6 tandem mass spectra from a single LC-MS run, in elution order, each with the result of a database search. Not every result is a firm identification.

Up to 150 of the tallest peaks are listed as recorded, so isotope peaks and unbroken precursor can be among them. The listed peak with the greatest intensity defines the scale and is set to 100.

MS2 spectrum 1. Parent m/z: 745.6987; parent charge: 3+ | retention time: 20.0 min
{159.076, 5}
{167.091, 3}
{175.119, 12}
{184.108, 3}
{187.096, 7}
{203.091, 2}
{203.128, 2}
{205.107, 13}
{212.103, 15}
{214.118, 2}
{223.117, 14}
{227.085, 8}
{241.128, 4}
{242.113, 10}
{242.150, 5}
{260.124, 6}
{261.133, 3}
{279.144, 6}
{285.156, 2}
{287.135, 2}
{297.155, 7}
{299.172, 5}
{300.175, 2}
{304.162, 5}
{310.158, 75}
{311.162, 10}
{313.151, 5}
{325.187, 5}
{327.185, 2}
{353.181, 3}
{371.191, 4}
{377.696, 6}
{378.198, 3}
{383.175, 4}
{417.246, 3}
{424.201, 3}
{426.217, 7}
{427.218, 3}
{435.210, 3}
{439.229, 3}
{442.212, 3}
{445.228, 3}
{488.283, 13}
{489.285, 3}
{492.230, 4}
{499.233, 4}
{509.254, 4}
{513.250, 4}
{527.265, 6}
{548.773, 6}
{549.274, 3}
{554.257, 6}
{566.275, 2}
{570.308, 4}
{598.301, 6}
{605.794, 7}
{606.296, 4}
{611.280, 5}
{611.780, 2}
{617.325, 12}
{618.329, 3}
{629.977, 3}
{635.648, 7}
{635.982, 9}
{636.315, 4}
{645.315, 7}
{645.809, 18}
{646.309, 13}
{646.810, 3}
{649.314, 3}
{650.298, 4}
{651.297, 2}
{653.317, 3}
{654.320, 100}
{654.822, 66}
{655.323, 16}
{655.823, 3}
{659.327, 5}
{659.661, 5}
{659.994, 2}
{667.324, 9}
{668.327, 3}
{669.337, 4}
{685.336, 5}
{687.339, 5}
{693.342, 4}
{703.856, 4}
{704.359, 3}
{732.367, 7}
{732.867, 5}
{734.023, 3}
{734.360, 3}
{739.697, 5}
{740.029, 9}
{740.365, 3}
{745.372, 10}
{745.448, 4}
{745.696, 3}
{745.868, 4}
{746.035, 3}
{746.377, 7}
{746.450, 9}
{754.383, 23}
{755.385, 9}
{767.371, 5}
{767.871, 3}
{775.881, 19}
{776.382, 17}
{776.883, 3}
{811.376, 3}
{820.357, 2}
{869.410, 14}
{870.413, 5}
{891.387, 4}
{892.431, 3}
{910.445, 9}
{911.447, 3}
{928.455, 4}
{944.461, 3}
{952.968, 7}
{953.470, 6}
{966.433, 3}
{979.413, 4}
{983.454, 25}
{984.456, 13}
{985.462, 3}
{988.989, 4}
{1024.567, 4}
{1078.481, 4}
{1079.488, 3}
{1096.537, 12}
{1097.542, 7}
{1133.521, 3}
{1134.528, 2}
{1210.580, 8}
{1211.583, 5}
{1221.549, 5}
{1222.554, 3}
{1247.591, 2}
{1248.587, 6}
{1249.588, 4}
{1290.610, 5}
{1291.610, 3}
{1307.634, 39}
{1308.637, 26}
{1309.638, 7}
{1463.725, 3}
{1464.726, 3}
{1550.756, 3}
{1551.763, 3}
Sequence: TGTAK[+226.0776]SGVPNLNDHEAIER
Match probability: 90%
Other contenders: none in contention
Elemental formula: C93H151N29O33S
Protein: LD34461p (Tom20, Q95RF6)
Location: 51-69
Order not shown by the fragments: T1-G2
Assigned peaks:
m/z 654.320: y11^2+
m/z 654.822: y11^2+ isotope
m/z 1307.634: y11
m/z 1308.637: y11 isotope
m/z 983.454: y8
m/z 754.383: y6
m/z 775.881: y14^2+
m/z 645.809: y11-NH3^2+
m/z 776.382: y14^2+ isotope
m/z 655.323: y11^2+ 2nd isotope
m/z 212.103: PN internal
m/z 869.410: y7
m/z 488.283: y4
m/z 646.309: y11-NH3^2+ isotope
m/z 984.456: y8 isotope
m/z 617.325: y5
m/z 175.119: y1
m/z 1096.537: y9
m/z 242.113: b3-H2O
m/z 667.324: b5-H2O
m/z 740.029: precursor-NH3^3+
m/z 910.445: b8-H2O
m/z 755.385: y6 isotope
m/z 1210.580: y10
m/z 426.217: AK[+226.0776] internal
m/z 605.794: y10^2+
m/z 1309.638: y11 2nd isotope
m/z 746.377: precursor^3+ 2nd isotope
m/z 1097.542: y9 isotope
m/z 645.315: y11-H2O^2+
m/z 952.968: y15^2+
m/z 732.367: y13^2+
m/z 554.257: PNLND internal
m/z 598.301: K[+226.0776]SGV internal
m/z 260.124: b3
m/z 377.696: y6^2+
m/z 953.470: y15^2+ isotope
m/z 548.773: y9^2+
m/z 527.265: TAK[+226.0776] internal
m/z 304.162: y2
m/z 739.697: precursor-H2O^3+
m/z 1290.610: y11-NH3
m/z 659.327: y16^3+
m/z 767.371: y14-NH3^2+
m/z 870.413: y7 isotope
m/z 159.076: b2
m/z 325.187: PNL internal
m/z 1211.583: y10 isotope
m/z 685.336: b5
m/z 732.867: y13^2+ isotope
m/z 659.661: y16^3+ isotope
m/z 313.151: b4-H2O
m/z 928.455: b8
m/z 509.254: TAK[+226.0776]-H2O internal
m/z 606.296: y10^2+ isotope
m/z 499.233: K[+226.0776]SG internal
m/z 492.230: y8^2+
m/z 703.856: y12^2+
m/z 513.250: AK[+226.0776]S internal
m/z 427.218: AK[+226.0776] internal isotope
m/z 417.246: y3
m/z 549.274: y9^2+ isotope
m/z 1291.610: y11-NH3 isotope
m/z 618.329: y5 isotope
m/z 442.212: K[+226.0776]S internal
m/z 811.376: b7-H2O
m/z 740.365: precursor-NH3^3+ isotope
m/z 435.210: y7^2+
m/z 746.035: precursor^3+ isotope
m/z 1464.726: y13 isotope
m/z 776.883: y14^2+ 2nd isotope
m/z 424.201: K[+226.0776]S-H2O internal
m/z 184.108: PN-CO internal
m/z 985.462: y8 2nd isotope
m/z 911.447: b8-H2O isotope
m/z 668.327: b5-H2O isotope
m/z 646.810: y11-NH3^2+ 2nd isotope
m/z 704.359: y12^2+ isotope
m/z 378.198: y6^2+ isotope
m/z 1551.763: y14 isotope
m/z 1463.725: y13
m/z 489.285: y4 isotope
m/z 1550.756: y14
m/z 767.871: y14-NH3^2+ isotope
m/z 944.461: y15-NH3^2+
m/z 439.229: PNLN internal
m/z 655.823: y11^2+ 3rd isotope
m/z 745.696: precursor^3+
m/z 966.433: y8-NH3
m/z 287.135: y2-NH3
m/z 659.994: y16^3+ 2nd isotope

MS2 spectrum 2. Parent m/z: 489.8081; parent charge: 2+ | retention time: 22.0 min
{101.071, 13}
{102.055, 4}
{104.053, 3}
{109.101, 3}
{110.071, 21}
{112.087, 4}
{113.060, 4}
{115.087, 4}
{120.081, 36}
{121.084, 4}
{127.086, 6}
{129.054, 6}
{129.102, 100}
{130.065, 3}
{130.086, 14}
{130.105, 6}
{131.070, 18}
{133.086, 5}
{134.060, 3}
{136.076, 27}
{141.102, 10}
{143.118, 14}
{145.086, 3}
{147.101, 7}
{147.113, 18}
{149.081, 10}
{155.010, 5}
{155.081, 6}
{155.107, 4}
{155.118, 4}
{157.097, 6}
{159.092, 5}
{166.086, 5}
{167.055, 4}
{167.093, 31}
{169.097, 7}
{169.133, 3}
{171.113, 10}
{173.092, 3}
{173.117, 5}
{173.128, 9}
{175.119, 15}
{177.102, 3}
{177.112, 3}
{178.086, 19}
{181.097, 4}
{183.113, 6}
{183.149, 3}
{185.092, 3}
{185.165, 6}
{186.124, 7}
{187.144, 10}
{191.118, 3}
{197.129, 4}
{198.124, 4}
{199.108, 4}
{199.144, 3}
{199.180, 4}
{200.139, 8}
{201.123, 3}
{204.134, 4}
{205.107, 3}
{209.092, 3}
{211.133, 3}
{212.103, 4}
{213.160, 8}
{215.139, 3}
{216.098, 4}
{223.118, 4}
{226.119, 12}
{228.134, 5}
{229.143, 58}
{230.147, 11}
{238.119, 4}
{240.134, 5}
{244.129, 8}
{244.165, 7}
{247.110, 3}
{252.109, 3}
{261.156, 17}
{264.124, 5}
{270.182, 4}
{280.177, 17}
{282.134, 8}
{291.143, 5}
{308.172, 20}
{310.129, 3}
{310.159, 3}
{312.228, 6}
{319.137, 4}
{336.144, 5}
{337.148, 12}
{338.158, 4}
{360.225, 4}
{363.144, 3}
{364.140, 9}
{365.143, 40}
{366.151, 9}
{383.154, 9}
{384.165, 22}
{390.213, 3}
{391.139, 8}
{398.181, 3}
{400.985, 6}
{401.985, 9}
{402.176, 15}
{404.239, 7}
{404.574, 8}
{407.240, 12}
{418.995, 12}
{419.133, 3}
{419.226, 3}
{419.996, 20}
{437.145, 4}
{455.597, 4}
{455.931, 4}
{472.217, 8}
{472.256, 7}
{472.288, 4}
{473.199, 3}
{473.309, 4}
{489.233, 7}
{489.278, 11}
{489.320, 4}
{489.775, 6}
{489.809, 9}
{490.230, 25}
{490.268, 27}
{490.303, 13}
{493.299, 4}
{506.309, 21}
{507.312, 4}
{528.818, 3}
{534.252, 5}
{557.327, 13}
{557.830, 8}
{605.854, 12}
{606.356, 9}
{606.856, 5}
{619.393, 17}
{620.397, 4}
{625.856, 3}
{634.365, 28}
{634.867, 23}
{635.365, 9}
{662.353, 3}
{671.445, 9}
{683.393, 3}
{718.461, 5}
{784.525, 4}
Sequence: [+57.0215]-HLVVLVNK
Match probability: 65%
Other contenders: H[+57.0215]LVVLVNK (25%)
Protein: Elongation factor 1 alpha-like factor (eRF3, P91944)
Location: 335-342
Assigned peaks (best match):
m/z 129.102: y1-H2O
m/z 167.093: a1
m/z 506.309: b4
m/z 110.071: imm. H
m/z 308.172: b2
m/z 147.113: y1
m/z 280.177: a2
m/z 619.393: b5
m/z 261.156: y2
m/z 130.086: y1-NH3
m/z 407.240: b3
m/z 489.809: precursor^2+
m/z 671.445: y6
m/z 244.129: y2-NH3
m/z 130.105: y1-H2O isotope
m/z 312.228: LVV internal
m/z 718.461: b6
m/z 784.525: y7
m/z 473.309: y4
m/z 620.397: b5 isotope
m/z 507.312: b4 isotope
m/z 360.225: y3

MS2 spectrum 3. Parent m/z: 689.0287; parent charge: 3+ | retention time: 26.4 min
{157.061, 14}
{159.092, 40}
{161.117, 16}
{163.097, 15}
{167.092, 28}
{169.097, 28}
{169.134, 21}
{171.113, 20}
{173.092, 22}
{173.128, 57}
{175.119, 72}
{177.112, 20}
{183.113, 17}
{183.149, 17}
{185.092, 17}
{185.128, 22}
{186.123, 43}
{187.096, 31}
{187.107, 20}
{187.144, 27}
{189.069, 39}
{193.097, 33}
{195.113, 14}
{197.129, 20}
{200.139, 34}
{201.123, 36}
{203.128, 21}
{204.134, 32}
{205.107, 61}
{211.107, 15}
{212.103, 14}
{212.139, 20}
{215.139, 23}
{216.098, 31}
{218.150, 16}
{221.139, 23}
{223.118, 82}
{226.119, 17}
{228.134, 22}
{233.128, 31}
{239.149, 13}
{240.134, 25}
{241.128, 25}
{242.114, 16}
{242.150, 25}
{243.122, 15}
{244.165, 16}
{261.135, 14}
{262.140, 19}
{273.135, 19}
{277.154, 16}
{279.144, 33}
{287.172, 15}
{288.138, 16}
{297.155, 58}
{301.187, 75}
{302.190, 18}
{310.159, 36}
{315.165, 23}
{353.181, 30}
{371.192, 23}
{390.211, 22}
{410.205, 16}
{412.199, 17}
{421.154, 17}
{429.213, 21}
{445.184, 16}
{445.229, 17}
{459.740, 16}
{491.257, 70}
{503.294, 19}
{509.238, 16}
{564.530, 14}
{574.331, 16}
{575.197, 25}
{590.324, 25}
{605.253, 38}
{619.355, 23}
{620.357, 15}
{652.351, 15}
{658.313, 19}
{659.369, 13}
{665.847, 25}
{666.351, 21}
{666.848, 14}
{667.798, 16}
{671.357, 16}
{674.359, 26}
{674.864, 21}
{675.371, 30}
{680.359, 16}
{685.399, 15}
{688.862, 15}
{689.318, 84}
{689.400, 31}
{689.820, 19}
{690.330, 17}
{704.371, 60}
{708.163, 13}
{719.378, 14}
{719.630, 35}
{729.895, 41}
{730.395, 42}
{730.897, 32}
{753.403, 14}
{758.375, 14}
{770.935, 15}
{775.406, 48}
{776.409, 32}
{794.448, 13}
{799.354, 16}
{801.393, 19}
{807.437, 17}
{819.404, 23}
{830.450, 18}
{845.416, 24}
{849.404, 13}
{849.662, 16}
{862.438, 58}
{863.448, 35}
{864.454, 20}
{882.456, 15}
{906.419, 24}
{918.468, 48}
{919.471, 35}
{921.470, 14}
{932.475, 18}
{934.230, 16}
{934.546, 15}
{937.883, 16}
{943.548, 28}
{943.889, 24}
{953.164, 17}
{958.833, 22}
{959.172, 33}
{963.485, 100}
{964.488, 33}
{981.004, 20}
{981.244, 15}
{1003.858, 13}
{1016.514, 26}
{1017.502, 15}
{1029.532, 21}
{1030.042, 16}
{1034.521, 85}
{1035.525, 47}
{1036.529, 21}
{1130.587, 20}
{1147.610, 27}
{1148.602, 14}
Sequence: TK[+57.0215]SITAC[+57.0215]VLATSANVTSQR
Match probability: 25%
Other contenders: [+57.0215]-TKSITAC[+57.0215]VLATSANVTSQR (20%); none of these (55%)
Assigned peaks (best match):
m/z 963.485: y9
m/z 1034.521: y10
m/z 175.119: y1
m/z 491.257: y4
m/z 704.371: y6
m/z 862.438: y8
m/z 297.155: NVT-H2O internal
m/z 775.406: y7
m/z 918.468: b8
m/z 1035.525: y10 isotope
m/z 863.448: y8 isotope
m/z 919.471: b8 isotope
m/z 964.488: y9 isotope
m/z 776.409: y7 isotope
m/z 187.096: y3-NH3^2+
m/z 1147.610: y11
m/z 1016.514: y10-H2O
m/z 590.324: y5
m/z 845.416: y8-NH3
m/z 819.404: b7
m/z 315.165: NVT internal
m/z 390.211: y3
m/z 1036.529: y10 2nd isotope
m/z 864.454: y8 2nd isotope
m/z 1130.587: y11-NH3
m/z 801.393: b7-H2O
m/z 410.205: b7^2+
m/z 459.740: b8^2+
m/z 287.172: b2
m/z 1017.502: y10-NH3
m/z 758.375: y7-NH3
m/z 659.369: b6

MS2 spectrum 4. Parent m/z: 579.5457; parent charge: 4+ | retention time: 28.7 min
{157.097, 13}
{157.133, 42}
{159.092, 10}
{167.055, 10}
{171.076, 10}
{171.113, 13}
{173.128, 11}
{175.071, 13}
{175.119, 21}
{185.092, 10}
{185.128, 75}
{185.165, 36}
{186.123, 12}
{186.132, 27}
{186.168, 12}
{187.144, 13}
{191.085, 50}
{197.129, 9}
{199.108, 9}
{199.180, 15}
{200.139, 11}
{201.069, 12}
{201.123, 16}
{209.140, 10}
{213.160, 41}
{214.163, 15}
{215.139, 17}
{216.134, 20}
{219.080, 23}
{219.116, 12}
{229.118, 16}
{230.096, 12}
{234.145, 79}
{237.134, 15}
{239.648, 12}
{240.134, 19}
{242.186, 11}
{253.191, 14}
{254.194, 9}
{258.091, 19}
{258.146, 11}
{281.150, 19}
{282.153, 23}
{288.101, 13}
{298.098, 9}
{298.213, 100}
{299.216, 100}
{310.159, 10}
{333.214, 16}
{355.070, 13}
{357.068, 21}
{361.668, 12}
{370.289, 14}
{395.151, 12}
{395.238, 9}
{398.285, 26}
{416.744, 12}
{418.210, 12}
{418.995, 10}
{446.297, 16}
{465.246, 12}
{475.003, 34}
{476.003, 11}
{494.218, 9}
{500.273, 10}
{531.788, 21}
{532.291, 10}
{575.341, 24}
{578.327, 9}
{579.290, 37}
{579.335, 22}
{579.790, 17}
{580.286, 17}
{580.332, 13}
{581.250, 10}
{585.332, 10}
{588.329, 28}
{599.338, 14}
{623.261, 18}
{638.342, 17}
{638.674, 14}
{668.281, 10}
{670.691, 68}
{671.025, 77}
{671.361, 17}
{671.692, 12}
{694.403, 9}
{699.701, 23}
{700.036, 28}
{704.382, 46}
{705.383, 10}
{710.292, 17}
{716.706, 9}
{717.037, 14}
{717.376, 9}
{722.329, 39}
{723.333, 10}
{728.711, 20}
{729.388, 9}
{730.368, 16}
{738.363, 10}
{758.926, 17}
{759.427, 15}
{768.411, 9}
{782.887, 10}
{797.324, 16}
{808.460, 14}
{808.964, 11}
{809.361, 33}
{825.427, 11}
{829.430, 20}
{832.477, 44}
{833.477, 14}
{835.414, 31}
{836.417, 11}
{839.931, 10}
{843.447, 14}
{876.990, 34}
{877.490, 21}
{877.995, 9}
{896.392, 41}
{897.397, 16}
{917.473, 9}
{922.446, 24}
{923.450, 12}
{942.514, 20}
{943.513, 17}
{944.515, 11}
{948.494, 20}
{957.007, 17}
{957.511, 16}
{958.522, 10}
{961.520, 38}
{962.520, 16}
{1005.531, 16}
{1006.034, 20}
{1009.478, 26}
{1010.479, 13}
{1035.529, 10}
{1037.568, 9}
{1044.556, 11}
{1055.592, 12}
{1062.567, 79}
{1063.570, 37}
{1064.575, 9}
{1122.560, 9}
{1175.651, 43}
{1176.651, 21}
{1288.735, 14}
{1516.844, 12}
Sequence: MSSPC[+57.0215]HVEVILTEKEELVSK
Match probability: 99%
Other contenders: none in contention
Elemental formula: C99H167N25O34S2
Protein: Large ribosomal subunit protein uL22 (RpL17, Q9W3W8)
Location: 140-159
Order not shown by the fragments: S19-K20
Assigned peaks:
m/z 234.145: y2
m/z 1062.567: y9
m/z 671.025: y17^3+ isotope
m/z 670.691: y17^3+
m/z 191.085: a2
m/z 704.382: y6
m/z 832.477: y7
m/z 1175.651: y10
m/z 213.160: VI internal
m/z 722.329: PC[+57.0215]HVEV internal
m/z 961.520: y8
m/z 1063.570: y9 isotope
m/z 185.165: VI-CO internal
m/z 876.990: y15^2+
m/z 588.329: y10^2+
m/z 700.036: y18^3+ isotope
m/z 575.341: y5
m/z 219.080: b2
m/z 699.701: y18^3+
m/z 1176.651: y10 isotope
m/z 531.788: y9^2+
m/z 877.490: y15^2+ isotope
m/z 948.494: y16-NH3^2+
m/z 1006.034: y17^2+ isotope
m/z 728.711: y19^3+
m/z 216.134: y2-H2O
m/z 258.091: PC[+57.0215] internal
m/z 240.134: EK-H2O internal
m/z 623.261: PC[+57.0215]HVE internal
m/z 638.342: y16^3+
m/z 758.926: y13^2+
m/z 957.007: y16^2+
m/z 215.139: y4-NH3^2+
m/z 671.361: y17^3+ 2nd isotope
m/z 201.123: VE-CO internal
m/z 333.214: y3
m/z 229.118: VE internal
m/z 962.520: y8 isotope
m/z 1005.531: y17^2+
m/z 446.297: y4
m/z 957.511: y16^2+ isotope
m/z 214.163: VI internal isotope
m/z 237.134: HV internal
m/z 759.427: y13^2+ isotope
m/z 833.477: y7 isotope
m/z 808.460: y14^2+
m/z 1288.735: y11
m/z 638.674: y16^3+ isotope
m/z 288.101: b3-H2O
m/z 175.071: SS internal
m/z 157.097: SP-CO internal
m/z 230.096: PC[+57.0215]-CO internal
m/z 201.069: b2-H2O
m/z 395.151: PC[+57.0215]H internal
m/z 671.692: y17^3+ 3rd isotope
m/z 416.744: y7^2+
m/z 1516.844: y13
m/z 186.168: VI-CO internal isotope
m/z 465.246: HVEV internal
m/z 1044.556: y9-H2O
m/z 258.146: EK internal
m/z 808.964: y14^2+ isotope
m/z 705.383: y6 isotope
m/z 532.291: y9^2+ isotope
m/z 209.140: HV-CO internal
m/z 723.333: PC[+57.0215]HVEV internal isotope
m/z 500.273: KEEL internal
m/z 185.092: SP internal
m/z 877.995: y15^2+ 2nd isotope
m/z 1064.575: y9 2nd isotope
m/z 694.403: y12^2+
m/z 494.218: PC[+57.0215]HV internal
m/z 298.098: C[+57.0215]H internal

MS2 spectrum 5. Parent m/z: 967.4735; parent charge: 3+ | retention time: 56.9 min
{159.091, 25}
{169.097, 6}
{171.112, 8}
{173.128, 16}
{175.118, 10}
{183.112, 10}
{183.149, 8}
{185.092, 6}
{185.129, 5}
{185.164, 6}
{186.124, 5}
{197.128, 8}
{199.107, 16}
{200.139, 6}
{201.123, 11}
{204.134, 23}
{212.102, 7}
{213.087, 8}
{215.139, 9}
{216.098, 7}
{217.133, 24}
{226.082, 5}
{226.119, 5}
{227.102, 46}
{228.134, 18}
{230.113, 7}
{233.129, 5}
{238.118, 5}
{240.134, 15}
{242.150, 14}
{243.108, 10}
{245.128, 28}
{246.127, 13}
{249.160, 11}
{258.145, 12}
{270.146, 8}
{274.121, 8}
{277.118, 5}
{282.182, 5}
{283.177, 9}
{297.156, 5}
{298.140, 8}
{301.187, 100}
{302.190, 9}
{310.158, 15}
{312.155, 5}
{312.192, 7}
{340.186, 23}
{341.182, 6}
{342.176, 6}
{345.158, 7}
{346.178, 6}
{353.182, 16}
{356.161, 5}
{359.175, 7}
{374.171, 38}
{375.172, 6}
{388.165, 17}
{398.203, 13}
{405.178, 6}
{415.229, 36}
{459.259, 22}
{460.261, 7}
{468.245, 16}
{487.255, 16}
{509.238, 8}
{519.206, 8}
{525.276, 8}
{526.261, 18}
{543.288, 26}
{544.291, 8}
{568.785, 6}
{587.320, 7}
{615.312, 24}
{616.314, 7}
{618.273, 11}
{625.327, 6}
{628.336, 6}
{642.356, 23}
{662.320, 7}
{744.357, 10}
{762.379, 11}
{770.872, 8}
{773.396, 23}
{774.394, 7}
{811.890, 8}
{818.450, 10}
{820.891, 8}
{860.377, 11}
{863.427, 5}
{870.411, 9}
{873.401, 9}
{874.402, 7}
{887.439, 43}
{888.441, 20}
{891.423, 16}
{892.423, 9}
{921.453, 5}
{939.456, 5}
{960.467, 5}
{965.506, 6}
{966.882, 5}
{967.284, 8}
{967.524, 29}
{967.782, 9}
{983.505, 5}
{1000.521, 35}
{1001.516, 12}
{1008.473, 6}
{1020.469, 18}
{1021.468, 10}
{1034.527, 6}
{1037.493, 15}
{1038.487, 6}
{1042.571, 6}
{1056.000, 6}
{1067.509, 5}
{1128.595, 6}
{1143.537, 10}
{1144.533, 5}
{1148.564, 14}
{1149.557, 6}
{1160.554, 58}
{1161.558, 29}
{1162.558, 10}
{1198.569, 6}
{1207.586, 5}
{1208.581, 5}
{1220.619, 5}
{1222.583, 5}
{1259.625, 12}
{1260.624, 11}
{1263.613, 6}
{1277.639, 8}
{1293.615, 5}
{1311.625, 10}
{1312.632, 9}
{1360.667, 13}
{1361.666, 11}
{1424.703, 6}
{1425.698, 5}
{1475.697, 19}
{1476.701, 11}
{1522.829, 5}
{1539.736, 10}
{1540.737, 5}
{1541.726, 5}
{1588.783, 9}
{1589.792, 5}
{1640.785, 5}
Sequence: FPEIQFEEKYLDTVC[+57.0215]LNMVQNPGK selected as M+1
Match probability: 98%
Other contenders: none in contention
Elemental formula: C130H199N31O40S2
Protein: Probable isocitrate dehydrogenase [NAD] subunit alpha, mitochondrial (Idh3a, Q9VWH4)
Location: 238-261
Order not shown by the fragments: F1-P2, G23-K24
Assigned peaks:
m/z 301.187: y3
m/z 1160.554: y10
m/z 227.102: PE internal
m/z 887.439: y8
m/z 374.171: b3
m/z 415.229: y4
m/z 1000.521: y9
m/z 1161.558: y10 isotope
m/z 245.128: b2
m/z 543.288: y5
m/z 615.312: b5
m/z 217.133: a2
m/z 642.356: y6
m/z 340.186: PEI internal
m/z 773.396: y7
m/z 204.134: y2
m/z 459.259: a4
m/z 888.441: y8 isotope
m/z 1475.697: y13
m/z 228.134: LN internal
m/z 526.261: y5-NH3
m/z 1020.469: b8
m/z 388.165: C[+57.0215]LN internal
m/z 487.255: b4
m/z 199.107: PE-CO internal
m/z 468.245: PEIQ internal
m/z 173.128: TV-CO internal
m/z 891.423: b7
m/z 240.134: EK-H2O internal
m/z 1148.564: b9
m/z 242.150: IQ internal
m/z 1360.667: y12
m/z 398.203: y4-NH3
m/z 246.127: C[+57.0215]L-CO internal
m/z 1259.625: y11
m/z 258.145: EK internal
m/z 1001.516: y9 isotope
m/z 762.379: b6
m/z 1476.701: y13 isotope
m/z 201.123: TV internal
m/z 1260.624: y11 isotope
m/z 1361.666: y12 isotope
m/z 1021.468: b8 isotope
m/z 1311.625: b10
m/z 1539.736: b12
m/z 1162.558: y10 2nd isotope
m/z 183.112: TV-H2O internal
m/z 243.108: QN internal
m/z 744.357: PEIQFE internal
m/z 302.190: y3 isotope
m/z 1588.783: y14
m/z 1312.632: b10 isotope
m/z 283.177: y3-H2O
m/z 892.423: b7 isotope
m/z 870.411: y8-NH3
m/z 274.121: C[+57.0215]L internal
m/z 544.291: y5 isotope
m/z 820.891: b13^2+
m/z 519.206: C[+57.0215]LNM internal
m/z 811.890: b13-H2O^2+
m/z 460.261: a4 isotope
m/z 359.175: LNM internal
m/z 345.158: NMV internal
m/z 774.394: y7 isotope
m/z 587.320: a5
m/z 616.314: b5 isotope
m/z 212.102: NP internal
m/z 200.139: LN-CO internal
m/z 405.178: QFE internal
m/z 1263.613: y21^2+
m/z 1149.557: b9 isotope
m/z 1424.703: b11
m/z 1198.569: y20-NH3^2+
m/z 625.327: y6-NH3
m/z 375.172: b3 isotope
m/z 342.176: VQN internal
m/z 346.178: a3
m/z 277.118: FE internal
m/z 186.124: y2-H2O
m/z 356.161: b3-H2O
m/z 983.505: y9-NH3
m/z 1293.615: b10-H2O
m/z 1589.792: y14 isotope
m/z 1540.737: b12 isotope
m/z 1640.785: b13
m/z 1425.698: b11 isotope
m/z 863.427: a7

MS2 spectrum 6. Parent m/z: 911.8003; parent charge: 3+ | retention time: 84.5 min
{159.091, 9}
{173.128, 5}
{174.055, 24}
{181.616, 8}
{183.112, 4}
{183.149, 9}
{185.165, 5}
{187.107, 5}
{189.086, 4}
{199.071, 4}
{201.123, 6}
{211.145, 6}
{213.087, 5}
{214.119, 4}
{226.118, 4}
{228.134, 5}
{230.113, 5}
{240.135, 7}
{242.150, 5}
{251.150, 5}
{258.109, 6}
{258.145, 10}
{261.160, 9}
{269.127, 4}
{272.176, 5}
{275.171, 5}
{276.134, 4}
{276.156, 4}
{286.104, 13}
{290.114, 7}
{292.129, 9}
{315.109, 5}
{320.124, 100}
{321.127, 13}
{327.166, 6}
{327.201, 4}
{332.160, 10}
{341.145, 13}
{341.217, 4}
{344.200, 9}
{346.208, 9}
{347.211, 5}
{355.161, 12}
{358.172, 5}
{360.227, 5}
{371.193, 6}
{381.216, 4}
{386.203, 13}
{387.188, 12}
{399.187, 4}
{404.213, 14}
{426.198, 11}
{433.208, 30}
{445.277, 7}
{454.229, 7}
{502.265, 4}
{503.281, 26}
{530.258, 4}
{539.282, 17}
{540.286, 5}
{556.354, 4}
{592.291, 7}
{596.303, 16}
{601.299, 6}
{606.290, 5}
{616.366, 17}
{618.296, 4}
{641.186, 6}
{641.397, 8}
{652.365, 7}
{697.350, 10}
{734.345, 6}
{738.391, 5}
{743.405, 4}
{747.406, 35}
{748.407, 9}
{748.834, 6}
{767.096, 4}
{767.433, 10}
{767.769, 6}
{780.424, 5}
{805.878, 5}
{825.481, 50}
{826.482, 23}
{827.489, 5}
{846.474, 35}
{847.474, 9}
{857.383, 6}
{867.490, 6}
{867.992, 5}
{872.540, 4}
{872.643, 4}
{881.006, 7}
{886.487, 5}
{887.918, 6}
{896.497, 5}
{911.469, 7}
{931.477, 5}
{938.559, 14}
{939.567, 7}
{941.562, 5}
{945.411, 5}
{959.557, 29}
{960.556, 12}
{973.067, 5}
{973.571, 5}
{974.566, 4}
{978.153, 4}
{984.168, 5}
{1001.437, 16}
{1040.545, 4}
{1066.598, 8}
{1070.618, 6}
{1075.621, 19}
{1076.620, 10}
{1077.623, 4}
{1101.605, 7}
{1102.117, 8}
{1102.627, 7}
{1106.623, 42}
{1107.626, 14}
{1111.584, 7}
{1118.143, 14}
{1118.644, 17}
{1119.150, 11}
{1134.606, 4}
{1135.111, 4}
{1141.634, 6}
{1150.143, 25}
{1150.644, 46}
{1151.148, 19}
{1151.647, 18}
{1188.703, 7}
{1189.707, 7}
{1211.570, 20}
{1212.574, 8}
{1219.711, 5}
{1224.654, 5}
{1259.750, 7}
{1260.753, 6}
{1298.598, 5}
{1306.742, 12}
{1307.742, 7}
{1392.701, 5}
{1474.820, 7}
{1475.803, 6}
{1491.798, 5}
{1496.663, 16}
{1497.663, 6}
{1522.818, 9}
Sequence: AAPDQLTC[+57.0215]SGPISESLFIVMLVQEK
Match probability: 99%
Other contenders: none in contention
Elemental formula: C120H197N29O39S2
Order not shown by the fragments: A1-P3, Q5-L6, S9-G10, P11-I12, E24-K25
Assigned peaks:
m/z 1106.623: y9
m/z 747.406: y6
m/z 846.474: y7
m/z 959.557: y8
m/z 503.281: y4
m/z 1211.570: b12
m/z 616.366: y5
m/z 596.303: b6
m/z 1001.437: b10
m/z 1496.663: b15-H2O
m/z 1107.626: y9 isotope
m/z 404.213: y3
m/z 386.203: y3-H2O
m/z 341.145: PDQ internal
m/z 960.556: y8 isotope
m/z 1306.742: y11
m/z 387.188: y3-NH3
m/z 355.161: b4
m/z 697.350: b7
m/z 258.145: y2-H2O
m/z 847.474: y7 isotope
m/z 748.407: y6 isotope
m/z 344.200: IVM internal
m/z 1522.818: y13
m/z 1212.574: b12 isotope
m/z 454.229: PDQL internal
m/z 240.135: b3
m/z 1307.742: y11 isotope
m/z 857.383: b8
m/z 327.166: a4
m/z 1497.663: b15-H2O isotope
m/z 886.487: y16-H2O^2+
m/z 360.227: FIV internal
m/z 1298.598: b13
m/z 1219.711: y10
m/z 276.156: y2
m/z 341.217: LVQ internal

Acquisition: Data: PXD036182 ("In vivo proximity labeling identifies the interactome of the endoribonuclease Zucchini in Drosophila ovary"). Sample origin: Drosophila melanogaster. TurboID proximity labeling in Drosophila ovaries was used to map the proximal proteome of the piRNA biogenesis endoribonuclease Zucchini (Zuc). Biotinylated peptides from ovaries expressing Zuc-TurboID were compared with a control TurboID construct, here a nuclear export signal (NES) TurboID. Ovaries lysed in SDS, acetone precipitated, urea denatured, reduced, alkylated, trypsin digested; biotinylated peptides enriched on streptavidin beads and eluted with acetonitrile/TFA; label-free LC-MS/MS on Orbitrap Eclipse. The digesting enzyme was trypsin. Data were collected with HCD fragmentation on Orbitrap Eclipse.